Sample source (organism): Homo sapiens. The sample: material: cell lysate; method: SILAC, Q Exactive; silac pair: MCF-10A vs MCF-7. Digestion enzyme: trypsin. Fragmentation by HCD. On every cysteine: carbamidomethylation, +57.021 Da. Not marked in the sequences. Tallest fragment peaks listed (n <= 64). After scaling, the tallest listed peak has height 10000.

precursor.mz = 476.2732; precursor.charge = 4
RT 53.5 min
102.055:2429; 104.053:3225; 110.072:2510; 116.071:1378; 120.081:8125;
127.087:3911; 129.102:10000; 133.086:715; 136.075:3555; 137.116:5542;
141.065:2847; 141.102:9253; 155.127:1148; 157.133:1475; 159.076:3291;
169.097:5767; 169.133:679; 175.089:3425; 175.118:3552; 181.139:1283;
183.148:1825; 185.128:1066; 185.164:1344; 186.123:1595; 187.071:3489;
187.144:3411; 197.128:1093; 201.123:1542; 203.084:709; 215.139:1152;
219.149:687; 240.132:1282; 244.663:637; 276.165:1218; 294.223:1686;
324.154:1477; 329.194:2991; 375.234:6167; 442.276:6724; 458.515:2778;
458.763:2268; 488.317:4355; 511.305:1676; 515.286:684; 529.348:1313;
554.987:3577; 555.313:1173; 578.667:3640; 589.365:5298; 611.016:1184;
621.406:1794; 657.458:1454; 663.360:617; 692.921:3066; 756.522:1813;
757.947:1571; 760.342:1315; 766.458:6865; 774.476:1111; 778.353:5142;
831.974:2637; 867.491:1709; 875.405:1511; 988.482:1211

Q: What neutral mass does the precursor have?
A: Evaluating 4 × (m/z − 1.00728) gives 1901.064 Da.

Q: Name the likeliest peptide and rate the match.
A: APAMFNIRNIGKTLVTR
Confidence in the match: 0.99

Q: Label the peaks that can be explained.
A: 175.118 y1; 276.165 y2; 375.234 y3; 488.317 y4; 244.663 y4(2+); 589.365 y5; 774.476 y7; 692.921 y12(2+); 766.458 y13(2+); 511.305 y13(3+); 831.974 y14(2+); 554.987 y14(3+); 867.491 y15(2+); 578.667 y15(3+); 611.016 y16(3+); 458.515 y16(4+); 169.097 b2; 240.132 b3; 757.947 y13-NH3(2+); 141.102 a2; 175.089 internal AM-CO; 186.123 internal GK; 187.144 internal TL-CO; 197.128 internal TL-H2O; 201.123 internal VT; 203.084 internal AM; 215.139 internal TL; 104.053 imm M; 120.081 imm F; 458.763 y16(4+) 13C